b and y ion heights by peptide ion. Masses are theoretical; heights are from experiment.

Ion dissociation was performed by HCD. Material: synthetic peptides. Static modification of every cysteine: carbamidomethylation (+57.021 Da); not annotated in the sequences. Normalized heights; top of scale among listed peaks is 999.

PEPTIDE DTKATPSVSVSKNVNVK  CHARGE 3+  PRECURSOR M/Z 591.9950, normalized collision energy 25
mz[715.40] = 999 <y(14)++>
mz[629.36] = 571 <y(12)++>
mz[679.89] = 428 <y(13)++>
mz[779.45] = 285 <y(15)++>
mz[788.46] = 285 <y(7)>
mz[487.79] = 143 <y(9)++>

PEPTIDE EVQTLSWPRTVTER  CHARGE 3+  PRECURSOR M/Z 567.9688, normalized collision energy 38
mz[566.30] = 999 <y(9)++>
mz[673.36] = 989 <y(11)++>
mz[175.12] = 689 <y(1)>
mz[737.39] = 659 <y(12)++>
mz[622.84] = 609 <y(10)++>
mz[504.28] = 430 <y(4)>
mz[429.74] = 400 <y(7)++>
mz[522.78] = 310 <y(8)++>
mz[229.12] = 120 <b(2)>
mz[605.33] = 110 <y(5)>
mz[304.16] = 30 <y(2)>
mz[381.22] = 30 <y(6)++>
mz[858.48] = 30 <y(7)>
mz[357.18] = 20 <b(3)>
mz[658.34] = 20 <b(6)>
mz[941.47] = 20 <b(8)>
mz[761.43] = 10 <y(6)>
mz[786.93] = 10 <y(13)++>

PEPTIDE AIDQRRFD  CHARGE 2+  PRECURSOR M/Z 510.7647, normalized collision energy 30
mz[361.19] = 999 <y(5)++>
mz[370.71] = 138 <b(6)++>
mz[185.13] = 69 <b(2)>
mz[418.70] = 69 <y(6)++>
mz[444.25] = 69 <b(7)++>

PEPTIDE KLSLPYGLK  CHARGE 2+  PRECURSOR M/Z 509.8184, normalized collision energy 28
mz[777.45] = 999 <y(7)>
mz[890.53] = 689 <y(8)>
mz[577.33] = 370 <y(5)>
mz[147.11] = 120 <y(1)>
mz[872.52] = 110 <b(8)>
mz[242.19] = 100 <b(2)>
mz[690.42] = 90 <y(6)>
mz[759.44] = 80 <b(7)>
mz[317.22] = 50 <y(3)>
mz[442.30] = 50 <b(4)>
mz[260.20] = 30 <y(2)>
mz[329.22] = 20 <b(3)>
mz[480.28] = 20 <y(4)>